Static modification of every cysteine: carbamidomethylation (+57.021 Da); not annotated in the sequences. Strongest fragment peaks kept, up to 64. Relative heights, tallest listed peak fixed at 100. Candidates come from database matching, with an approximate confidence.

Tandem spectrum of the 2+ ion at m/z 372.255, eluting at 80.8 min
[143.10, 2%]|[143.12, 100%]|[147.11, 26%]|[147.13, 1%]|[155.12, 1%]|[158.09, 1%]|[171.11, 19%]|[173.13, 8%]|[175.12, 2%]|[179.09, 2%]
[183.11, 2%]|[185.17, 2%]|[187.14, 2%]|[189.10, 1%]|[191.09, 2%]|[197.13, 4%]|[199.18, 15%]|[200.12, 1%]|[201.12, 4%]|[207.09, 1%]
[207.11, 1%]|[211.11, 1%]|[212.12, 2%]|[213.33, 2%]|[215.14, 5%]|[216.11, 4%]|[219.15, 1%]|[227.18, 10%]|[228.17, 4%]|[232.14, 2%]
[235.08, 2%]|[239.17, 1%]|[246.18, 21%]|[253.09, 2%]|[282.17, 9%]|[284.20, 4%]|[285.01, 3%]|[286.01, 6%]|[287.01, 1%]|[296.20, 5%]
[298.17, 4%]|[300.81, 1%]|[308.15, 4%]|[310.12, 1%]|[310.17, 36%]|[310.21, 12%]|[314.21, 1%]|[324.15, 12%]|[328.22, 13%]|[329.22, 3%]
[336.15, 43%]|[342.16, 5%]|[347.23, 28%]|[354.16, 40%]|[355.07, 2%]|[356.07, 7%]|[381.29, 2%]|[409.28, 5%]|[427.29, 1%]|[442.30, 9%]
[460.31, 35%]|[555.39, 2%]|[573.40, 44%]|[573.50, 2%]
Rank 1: GLILTVK, 0.95
Chemical formula: C35H66N8O9; Calculated monoisotopic mass: 742.4953 Da; Intensity explained: 63%; Cleavages seen: 5 of 6; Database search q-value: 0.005; Measured neutral mass: 742.495 Da
Labelled peaks:
143.12: a2
147.11: y1
171.11: b2
173.13: TV-CO internal
183.11: TV-H2O internal
187.14: LT-CO internal
197.13: LT-H2O internal
199.18: LI-CO internal
201.12: TV internal
215.14: LT internal
227.18: LI internal
228.17: y2-H2O
246.18: y2
284.20: b3
296.20: LTV-H2O internal
310.21: ILT-H2O internal
314.21: LTV internal
328.22: ILT internal
329.22: y3-H2O
347.23: y3
427.29: ILTV internal
442.30: y4-H2O
460.31: y4
555.39: y5-H2O
573.40: y5

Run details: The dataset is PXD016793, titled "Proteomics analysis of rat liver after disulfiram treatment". The sample under study is from Rattus norvegicus. Conditions of this sample: strain: Sprague-Dawley; material: liver; treatment: disulfiram; dose: 100 mg/kg body weight; medium: standard diet; time: 12 weeks. Digest: trypsin. For these measurements the instrument was Q Exactive and fragmentation was done by HCD.